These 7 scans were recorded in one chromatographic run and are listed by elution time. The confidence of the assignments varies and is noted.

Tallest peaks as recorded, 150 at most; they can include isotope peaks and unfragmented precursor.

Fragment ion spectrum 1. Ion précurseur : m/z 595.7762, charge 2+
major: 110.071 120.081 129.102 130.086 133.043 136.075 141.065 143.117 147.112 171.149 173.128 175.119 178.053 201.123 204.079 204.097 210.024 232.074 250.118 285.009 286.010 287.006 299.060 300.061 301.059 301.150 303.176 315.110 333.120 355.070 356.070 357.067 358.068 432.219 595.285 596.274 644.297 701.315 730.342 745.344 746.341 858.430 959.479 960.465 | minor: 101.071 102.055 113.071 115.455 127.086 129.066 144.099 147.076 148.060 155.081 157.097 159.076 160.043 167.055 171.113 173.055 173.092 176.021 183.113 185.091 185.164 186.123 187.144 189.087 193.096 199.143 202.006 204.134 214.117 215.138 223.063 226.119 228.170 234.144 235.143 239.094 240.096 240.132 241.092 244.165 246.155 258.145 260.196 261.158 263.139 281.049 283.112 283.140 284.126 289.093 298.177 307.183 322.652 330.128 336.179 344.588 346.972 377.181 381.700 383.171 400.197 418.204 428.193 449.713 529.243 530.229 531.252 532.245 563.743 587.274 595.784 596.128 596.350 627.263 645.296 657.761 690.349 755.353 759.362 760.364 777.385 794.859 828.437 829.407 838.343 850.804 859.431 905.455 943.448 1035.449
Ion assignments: {"133.043": "a1", "175.119": "y1", "204.079": "a2", "232.074": "b2", "246.155": "y2", "315.110": "b3-H2O", "322.652": "y5^2", "333.120": "b3", "428.193": "b4-H2O", "432.219": "y3", "529.243": "b5-H2O", "627.263": "y5-NH3", "644.297": "b6", "645.296": "b6 M+1", "745.344": "y6", "746.341": "y6 M+1", "858.430": "y7", "859.431": "y7 M+1", "959.479": "y8"}
First choice: C[Carbamidomethyl]ATITPDE[Carbamidomethyl]AR
Assignment confidence: 0.70

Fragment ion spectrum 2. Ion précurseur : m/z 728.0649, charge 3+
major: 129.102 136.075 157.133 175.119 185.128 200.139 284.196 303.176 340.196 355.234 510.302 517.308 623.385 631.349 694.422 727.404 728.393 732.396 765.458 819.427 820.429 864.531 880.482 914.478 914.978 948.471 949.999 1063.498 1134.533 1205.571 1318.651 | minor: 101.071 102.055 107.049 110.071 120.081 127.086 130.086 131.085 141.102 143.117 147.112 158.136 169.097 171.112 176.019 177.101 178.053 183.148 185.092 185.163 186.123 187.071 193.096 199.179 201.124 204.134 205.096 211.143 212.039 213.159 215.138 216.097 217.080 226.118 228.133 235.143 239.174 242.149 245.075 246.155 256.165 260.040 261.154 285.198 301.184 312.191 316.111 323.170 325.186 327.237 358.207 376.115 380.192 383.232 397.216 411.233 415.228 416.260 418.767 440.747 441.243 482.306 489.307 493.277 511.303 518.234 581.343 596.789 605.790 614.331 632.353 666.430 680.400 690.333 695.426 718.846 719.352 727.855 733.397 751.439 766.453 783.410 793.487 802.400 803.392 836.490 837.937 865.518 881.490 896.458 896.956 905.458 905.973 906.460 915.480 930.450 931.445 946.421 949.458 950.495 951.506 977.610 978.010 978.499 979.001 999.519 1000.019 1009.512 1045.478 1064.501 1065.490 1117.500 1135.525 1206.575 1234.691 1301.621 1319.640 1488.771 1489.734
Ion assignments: {"102.055": "immonium E", "141.102": "int(AP-CO)", "143.117": "int(VA-CO)", "157.133": "a2", "158.136": "a2 M+1", "169.097": "int(AP)", "171.112": "int(VA)", "175.119": "y1", "185.128": "b2", "185.163": "int(IV-CO)", "187.071": "int(AD)", "213.159": "int(IV)", "215.138": "int(TI)", "216.097": "int(TN)", "217.080": "int(ES)", "226.118": "int(APG)", "242.149": "int(IGA)", "245.075": "int(DE)", "246.155": "y2", "256.165": "int(LAA)", "284.196": "b3", "285.198": "b3 M+1", "303.176": "y3", "316.111": "int(ADE)", "325.186": "int(VAPG)", "327.237": "a4", "340.196": "int(PGK[Carbamidomethyl])", "355.234": "b4", "397.216": "int(PGK[Carbamidomethyl]G)", "411.233": "int(APGK[Carbamidomethyl])", "416.260": "y4", "489.307": "b10^2", "510.302": "int(PGK[Carbamidomethyl]GI)", "511.303": "int(PGK[Carbamidomethyl]GI) M+1", "517.308": "y5", "623.385": "int(PGK[Carbamidomethyl]GIL)", "631.349": "y6", "632.353": "y6 M+1", "666.430": "a7", "694.422": "b7", "695.426": "b7 M+1", "732.396": "y7", "733.397": "y7 M+1", "751.439": "b8", "802.400": "y8-NH3", "819.427": "y8", "820.429": "y8 M+1", "864.531": "b9", "905.973": "y18-NH3^2", "914.478": "y18^2", "914.978": "y18^2 M+1", "915.480": "y18^2 M+2", "948.471": "y9", "949.999": "y19^2", "950.495": "y19^2 M+1", "977.610": "b10", "1045.478": "y10-H2O", "1063.498": "y10", "1064.501": "y10 M+1", "1117.500": "y11-NH3", "1134.533": "y11", "1205.571": "y12", "1206.575": "y12 M+1", "1301.621": "y13-NH3", "1318.651": "y13", "1488.771": "y15"}
First choice: AIVAPGK[Carbamidomethyl]GILAADESTNTIGAR
Assignment confidence: 0.70

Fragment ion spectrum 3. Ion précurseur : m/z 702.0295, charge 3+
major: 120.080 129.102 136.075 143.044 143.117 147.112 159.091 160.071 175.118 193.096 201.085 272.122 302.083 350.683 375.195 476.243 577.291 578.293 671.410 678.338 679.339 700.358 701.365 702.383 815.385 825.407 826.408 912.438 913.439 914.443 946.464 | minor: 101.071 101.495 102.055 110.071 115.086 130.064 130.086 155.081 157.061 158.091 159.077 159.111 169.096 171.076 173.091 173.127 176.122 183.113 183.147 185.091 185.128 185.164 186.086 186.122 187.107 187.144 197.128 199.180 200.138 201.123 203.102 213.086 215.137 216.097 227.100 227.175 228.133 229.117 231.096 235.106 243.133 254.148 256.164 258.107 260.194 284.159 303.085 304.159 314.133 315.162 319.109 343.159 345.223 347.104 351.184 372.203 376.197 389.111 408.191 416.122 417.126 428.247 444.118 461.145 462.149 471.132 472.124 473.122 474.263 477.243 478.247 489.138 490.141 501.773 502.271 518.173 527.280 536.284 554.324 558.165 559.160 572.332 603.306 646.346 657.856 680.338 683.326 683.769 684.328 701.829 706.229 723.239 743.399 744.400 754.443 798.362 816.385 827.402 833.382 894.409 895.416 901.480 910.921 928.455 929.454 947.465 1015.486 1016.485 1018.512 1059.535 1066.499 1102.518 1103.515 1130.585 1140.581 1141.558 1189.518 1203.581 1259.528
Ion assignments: {"102.055": "immonium E", "158.091": "y1-NH3", "159.111": "a2", "169.096": "b2-H2O", "175.118": "y1", "176.122": "y1 M+1", "187.107": "b2", "345.223": "y3", "350.683": "y6^2", "351.184": "y6^2 M+1", "408.191": "y7^2", "474.263": "y4", "501.773": "b9^2", "502.271": "b9^2 M+1", "536.284": "b10-H2O^2", "554.324": "b5-H2O", "572.332": "b5", "603.306": "y5", "671.410": "b6", "683.326": "y6-NH3", "684.328": "y6-NH3 M+1", "700.358": "y6", "701.365": "y6 M+1", "754.443": "b7-H2O", "798.362": "y7-NH3", "815.385": "y7", "816.385": "y7 M+1", "901.480": "b8", "928.455": "y8", "929.454": "y8 M+1", "1015.486": "y9", "1016.485": "y9 M+1", "1102.518": "y10", "1103.515": "y10 M+1", "1203.581": "y11"}
First choice: SVK[Carbamidomethyl]SLVTETSSLDPEEGIR
Assignment confidence: 0.50
Also possible: [Carbamidomethyl]-SVKSLVTETSSLDPEEGIR (prob. 0.20)

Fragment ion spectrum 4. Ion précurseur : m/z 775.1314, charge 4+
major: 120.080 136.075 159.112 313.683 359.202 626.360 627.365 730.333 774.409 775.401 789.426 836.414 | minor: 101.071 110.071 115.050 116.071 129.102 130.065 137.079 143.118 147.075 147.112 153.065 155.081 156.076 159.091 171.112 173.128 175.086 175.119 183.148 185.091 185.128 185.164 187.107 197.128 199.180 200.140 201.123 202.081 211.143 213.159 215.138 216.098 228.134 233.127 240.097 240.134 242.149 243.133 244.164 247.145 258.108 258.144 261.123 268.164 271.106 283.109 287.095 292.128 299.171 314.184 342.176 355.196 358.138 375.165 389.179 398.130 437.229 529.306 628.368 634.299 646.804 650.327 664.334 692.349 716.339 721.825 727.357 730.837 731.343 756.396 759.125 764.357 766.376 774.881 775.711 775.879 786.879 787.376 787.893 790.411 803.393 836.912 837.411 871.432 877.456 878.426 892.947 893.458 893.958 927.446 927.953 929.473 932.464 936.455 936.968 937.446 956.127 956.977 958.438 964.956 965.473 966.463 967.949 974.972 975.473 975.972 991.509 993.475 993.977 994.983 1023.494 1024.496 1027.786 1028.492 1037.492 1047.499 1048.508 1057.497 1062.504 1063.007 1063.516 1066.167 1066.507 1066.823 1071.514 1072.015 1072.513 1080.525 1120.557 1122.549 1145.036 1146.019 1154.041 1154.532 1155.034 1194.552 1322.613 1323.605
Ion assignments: {"101.071": "immonium Q", "110.071": "immonium H", "115.050": "int(GG)", "120.080": "immonium F", "136.075": "immonium Y", "137.079": "immonium Y M+1", "143.118": "int(GL-CO)", "155.081": "int(PG)", "171.112": "int(GL)", "173.128": "int(LS-CO)", "175.119": "y1", "183.148": "int(LP-CO)", "185.091": "int(PS)", "185.164": "int(IV-CO)", "201.123": "int(LS)", "202.081": "int(SGG)", "211.143": "int(LP)", "213.159": "int(IV)", "228.134": "y4-NH3^2", "233.127": "int(YP-CO)", "240.134": "int(LSG-H2O)", "242.149": "int(LQ)", "258.144": "int(LSG)", "261.123": "int(YP)", "268.164": "int(PGL)", "292.128": "int(YQ)", "313.683": "y6^2", "314.184": "y6^2 M+1", "342.176": "y3-NH3", "355.196": "int(GLPS)", "359.202": "y3", "529.306": "y5", "626.360": "y6", "627.365": "y6 M+1", "628.368": "y6 M+2", "721.825": "b12-NH3^2", "730.333": "b12^2", "730.837": "b12^2 M+1", "731.343": "b12^2 M+2", "786.879": "b13^2", "787.376": "b13^2 M+1", "789.426": "y7", "836.414": "b14^2", "836.912": "b14^2 M+1", "837.411": "b14^2 M+2", "892.947": "b15^2", "936.455": "y8", "1023.494": "y9", "1024.496": "y9 M+1", "1028.492": "b19-NH3^2", "1071.514": "b20-H2O^2", "1072.015": "b20-H2O^2 M+1", "1072.513": "b20-H2O^2 M+2", "1080.525": "b20^2", "1145.036": "b21-H2O^2", "1154.041": "b21^2", "1194.552": "b10", "1322.613": "b11", "1323.605": "b11 M+1"}
First choice: ADRDLQQGFYQHIVLSGGSSM[Oxidation]YPGLPSR picked at isotope +2
Assignment confidence: 0.90
Modifications: oxidation on M21 | Theoretical neutral mass: 3094.4931 Da

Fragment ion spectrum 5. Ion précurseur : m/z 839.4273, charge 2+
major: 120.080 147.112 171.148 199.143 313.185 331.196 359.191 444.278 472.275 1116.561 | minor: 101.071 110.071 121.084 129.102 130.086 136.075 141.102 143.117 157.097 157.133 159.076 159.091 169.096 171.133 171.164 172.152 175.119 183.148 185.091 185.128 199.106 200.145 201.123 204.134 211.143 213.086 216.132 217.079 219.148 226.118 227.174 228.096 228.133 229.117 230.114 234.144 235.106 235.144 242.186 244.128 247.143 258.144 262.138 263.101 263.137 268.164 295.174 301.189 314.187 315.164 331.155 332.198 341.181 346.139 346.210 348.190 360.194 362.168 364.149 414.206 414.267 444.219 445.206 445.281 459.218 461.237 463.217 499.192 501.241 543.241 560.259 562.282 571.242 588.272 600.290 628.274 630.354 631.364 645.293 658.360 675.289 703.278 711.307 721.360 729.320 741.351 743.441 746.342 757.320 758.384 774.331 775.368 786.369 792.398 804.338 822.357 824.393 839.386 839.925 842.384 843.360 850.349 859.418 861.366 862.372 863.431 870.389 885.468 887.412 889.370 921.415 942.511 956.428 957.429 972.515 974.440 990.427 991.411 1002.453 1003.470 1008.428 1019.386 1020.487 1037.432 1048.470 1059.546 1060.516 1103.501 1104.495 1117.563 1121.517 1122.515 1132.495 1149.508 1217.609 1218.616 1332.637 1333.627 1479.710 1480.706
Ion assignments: {"120.080": "immonium F", "121.084": "immonium F M+1", "129.102": "y1-H2O", "130.086": "y1-NH3", "147.112": "y1", "159.076": "int(TG)", "159.091": "immonium W", "171.148": "a2", "172.152": "a2 M+1", "183.148": "int(IP-CO)", "185.091": "int(PS[Formyl]-CO)", "199.143": "b2", "200.145": "b2 M+1", "211.143": "int(IP)", "213.086": "int(PS[Formyl])", "217.079": "int(DT)", "219.148": "int(VF-CO)", "228.133": "int(NL)", "235.106": "int(FD-CO)", "244.128": "y2-H2O", "247.143": "int(VF)", "262.138": "y2", "263.101": "int(FD)", "315.164": "int(SNL)", "341.181": "y3-H2O", "346.139": "int(FDT-H2O)", "346.210": "b3", "359.191": "y3", "360.194": "y3 M+1", "362.168": "int(VFD)", "364.149": "int(FDT)", "461.237": "b4", "463.217": "int(VFDT)", "472.275": "y4", "501.241": "int(SNLW)", "562.282": "b5", "972.515": "y8", "1003.470": "b10-NH3", "1020.487": "b10", "1059.546": "y9", "1116.561": "y10", "1117.563": "y10 M+1", "1217.609": "y11", "1218.616": "y11 M+1", "1332.637": "y12", "1479.710": "y13", "1480.706": "y13 M+1"}
First choice: VVFDTGSSNLWIPS[Formyl]K
Assignment confidence: 0.85
Modifications: formylation on S14 | Theoretical neutral mass: 1676.8410 Da | Precursor error: -0.6 ppm

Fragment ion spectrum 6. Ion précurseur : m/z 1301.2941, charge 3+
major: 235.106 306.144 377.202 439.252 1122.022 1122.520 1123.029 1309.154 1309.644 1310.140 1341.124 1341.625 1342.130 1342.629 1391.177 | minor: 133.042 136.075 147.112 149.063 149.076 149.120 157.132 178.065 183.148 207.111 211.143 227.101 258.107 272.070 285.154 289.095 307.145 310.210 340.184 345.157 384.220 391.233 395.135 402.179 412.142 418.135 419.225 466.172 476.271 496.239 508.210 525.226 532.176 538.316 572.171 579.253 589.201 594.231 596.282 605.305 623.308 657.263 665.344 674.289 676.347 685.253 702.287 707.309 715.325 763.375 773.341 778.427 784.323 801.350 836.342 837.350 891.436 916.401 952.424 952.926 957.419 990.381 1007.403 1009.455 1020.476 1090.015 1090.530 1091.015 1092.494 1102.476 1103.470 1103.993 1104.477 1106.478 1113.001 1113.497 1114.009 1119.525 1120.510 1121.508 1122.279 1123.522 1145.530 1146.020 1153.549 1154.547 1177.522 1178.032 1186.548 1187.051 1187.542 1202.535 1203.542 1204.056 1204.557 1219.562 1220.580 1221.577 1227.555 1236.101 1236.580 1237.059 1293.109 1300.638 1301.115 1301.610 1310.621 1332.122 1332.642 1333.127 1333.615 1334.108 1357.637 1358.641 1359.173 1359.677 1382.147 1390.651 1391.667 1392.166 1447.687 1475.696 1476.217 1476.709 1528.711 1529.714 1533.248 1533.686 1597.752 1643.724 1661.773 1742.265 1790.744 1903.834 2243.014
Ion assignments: {"133.042": "immonium C(cam)", "136.075": "immonium Y", "147.112": "y1", "183.148": "int(PI-CO)", "207.111": "a2", "211.143": "int(PI)", "227.101": "int(EP)", "235.106": "b2", "258.107": "int(QE)", "285.154": "int(NGL)", "289.095": "int(C[Carbamidomethyl]Q)", "306.144": "b3", "307.145": "b3 M+1", "310.210": "int(LVP)", "340.184": "int(PEI)", "345.157": "int(AIC[Carbamidomethyl])", "377.202": "y3", "384.220": "int(NGLV)", "391.233": "a4", "402.179": "int(IC[Carbamidomethyl]Q)", "418.135": "int(C[Carbamidomethyl]QE)", "419.225": "b4", "439.252": "int(PIVE)", "476.271": "y4", "532.176": "int(C[Carbamidomethyl]QEN)", "579.253": "b5", "605.305": "y5", "665.344": "int(PIVEPE)", "676.347": "y6", "707.309": "b6", "715.325": "int(PEILM[Oxidation]D)", "763.375": "y7", "836.342": "b7", "837.350": "b7 M+1", "891.436": "y8", "952.424": "y17^2", "952.926": "y17^2 M+1", "990.381": "b9-NH3", "1007.403": "b9", "1020.476": "y9", "1090.015": "y20-CH4SO^2", "1102.476": "b10-H2O", "1103.470": "b10-NH3", "1104.477": "b10-NH3 M+1", "1113.001": "y20-H2O^2", "1113.497": "y20-H2O^2 M+1", "1119.525": "y10", "1120.510": "b10", "1121.508": "b10 M+1", "1122.022": "y20^2", "1122.520": "y20^2 M+1", "1123.029": "y20^2 M+2", "1123.522": "y20^2 M+3", "1154.547": "y21-CH4SO^2", "1177.522": "y21-H2O^2", "1178.032": "y21-H2O^2 M+1", "1186.548": "y21^2", "1187.051": "y21^2 M+1", "1187.542": "y21^2 M+2", "1202.535": "b11-NH3", "1203.542": "b11-NH3 M+1", "1219.562": "b11", "1220.580": "y11", "1221.577": "y11 M+1", "1227.555": "y22-NH3^2", "1236.101": "y22^2", "1332.122": "b24-NH3^2", "1332.642": "y24-NH3^2", "1341.124": "y24^2", "1341.625": "y24^2 M+1", "1342.130": "y24^2 M+2", "1342.629": "y24^2 M+3", "1357.637": "y12", "1358.641": "y12 M+1", "1382.147": "b25-H2O^2", "1390.651": "y25^2", "1391.177": "b25^2", "1391.667": "b25^2 M+1", "1392.166": "b25^2 M+2", "1528.711": "y14", "1529.714": "y14 M+1", "1643.724": "y15", "1790.744": "y16", "1903.834": "y17", "2243.014": "y20"}
First choice: YAAIC[Carbamidomethyl]QENGLVPIVEPEILM[Oxidation]DGNHTVEQSAEVTEK picked at isotope +2
Assignment confidence: 0.98
Modifications: carbamidomethylation on C5 and oxidation on M20 | Theoretical neutral mass: 3898.8605 Da

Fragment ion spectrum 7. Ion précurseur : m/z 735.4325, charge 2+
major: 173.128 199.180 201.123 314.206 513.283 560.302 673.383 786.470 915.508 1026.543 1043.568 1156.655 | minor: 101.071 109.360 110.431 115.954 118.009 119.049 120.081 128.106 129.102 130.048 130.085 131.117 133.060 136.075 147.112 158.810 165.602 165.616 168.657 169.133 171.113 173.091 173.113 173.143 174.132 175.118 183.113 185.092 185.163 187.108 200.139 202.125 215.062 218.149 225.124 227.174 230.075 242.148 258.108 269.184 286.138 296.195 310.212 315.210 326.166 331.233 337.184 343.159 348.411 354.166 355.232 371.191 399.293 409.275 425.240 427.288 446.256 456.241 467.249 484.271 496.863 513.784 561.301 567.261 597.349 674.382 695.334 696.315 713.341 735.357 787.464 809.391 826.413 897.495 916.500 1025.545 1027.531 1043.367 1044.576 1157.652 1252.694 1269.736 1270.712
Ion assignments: {"101.071": "immonium Q", "129.102": "y1-H2O", "130.085": "y1-NH3", "147.112": "y1", "173.128": "a2", "174.132": "a2 M+1", "183.113": "b2-H2O", "199.180": "int(LI-CO)", "200.139": "y2-H2O", "201.123": "b2", "202.125": "b2 M+1", "218.149": "y2", "227.174": "int(LI)", "230.075": "int(NN[Deamidated])", "242.148": "int(IQ)", "258.108": "int(QE)", "296.195": "b3-H2O", "314.206": "b3", "315.210": "b3 M+1", "331.233": "y3", "343.159": "int(INN[Deamidated])", "355.232": "int(LIQ)", "371.191": "int(IQE)", "399.293": "a4", "409.275": "b4-H2O", "427.288": "b4", "446.256": "y4", "456.241": "int(LINN[Deamidated])", "484.271": "int(LIQE)", "513.283": "y9-H2O^2", "513.784": "y9-H2O^2 M+1", "560.302": "y5", "561.301": "y5 M+1", "673.383": "y6", "674.382": "y6 M+1", "786.470": "y7", "897.495": "y8-H2O", "915.508": "y8", "1025.545": "y9-H2O", "1026.543": "y9-NH3", "1043.568": "y9", "1044.576": "y9 M+1", "1156.655": "y10", "1157.652": "y10 M+1", "1252.694": "b11", "1269.736": "y11"}
First choice: TVLIQELINN[Deamidated]IAK
Assignment confidence: 0.90
Also possible: TVLIQELIN[Deamidated]NIAK (prob. 0.05)
Modifications: deamidation on N10 | Theoretical neutral mass: 1468.8501 Da | Precursor error: +0.2 ppm

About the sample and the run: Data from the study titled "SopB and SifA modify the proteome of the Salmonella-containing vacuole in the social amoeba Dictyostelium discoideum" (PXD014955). Organisms in this study: Dictyostelium discoideum and Salmonella enterica subsp. enterica serovar Typhimurium str. 14028S. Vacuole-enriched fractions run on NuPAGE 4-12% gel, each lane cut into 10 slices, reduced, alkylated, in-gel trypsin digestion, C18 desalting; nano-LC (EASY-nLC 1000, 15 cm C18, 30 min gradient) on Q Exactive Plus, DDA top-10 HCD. Proteolysis: trypsin. Fragmented using HCD.